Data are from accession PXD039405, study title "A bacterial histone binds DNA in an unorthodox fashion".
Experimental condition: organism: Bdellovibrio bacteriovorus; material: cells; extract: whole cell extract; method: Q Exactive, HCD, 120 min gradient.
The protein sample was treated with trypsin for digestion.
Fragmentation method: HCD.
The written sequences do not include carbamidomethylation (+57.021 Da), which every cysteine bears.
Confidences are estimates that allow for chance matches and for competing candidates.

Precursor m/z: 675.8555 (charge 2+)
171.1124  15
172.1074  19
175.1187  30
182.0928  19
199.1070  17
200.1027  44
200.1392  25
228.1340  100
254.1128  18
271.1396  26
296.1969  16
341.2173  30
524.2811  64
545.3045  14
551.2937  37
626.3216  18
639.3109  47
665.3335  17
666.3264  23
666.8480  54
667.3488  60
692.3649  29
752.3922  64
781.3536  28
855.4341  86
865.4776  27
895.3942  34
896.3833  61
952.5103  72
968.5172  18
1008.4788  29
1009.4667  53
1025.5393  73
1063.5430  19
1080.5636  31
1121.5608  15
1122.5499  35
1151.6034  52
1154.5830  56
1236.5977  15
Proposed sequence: QAAQSILDYVSR
Probability: 0.99
Modifications: none
Calculated mass: 1349.6939 Da
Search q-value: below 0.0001
Observed mass: 1349.696 Da
Stretches of unproven order: Q1-A2, Y9-S11
Marked peaks:
175.1187 y1
524.2811 y4
639.3109 y5
752.3922 y6
865.4776 y7
952.5103 y8
1080.5636 y9
1151.6034 y10
200.1027 b2
271.1396 b3
1063.5430 y9-NH3
182.0928 b2-H2O
254.1128 b3-NH3
172.1074 a2
666.8480 precursor-H2O^2
667.3488 precursor-H2O^2 isotope
Likely co-fragmented peptide: INLLDDNQFTR [z=2] - b2 228.1340, b3 341.2173, y4 551.2937, y5 665.3335, y7 895.3942, y8 1008.4788, y9 1121.5608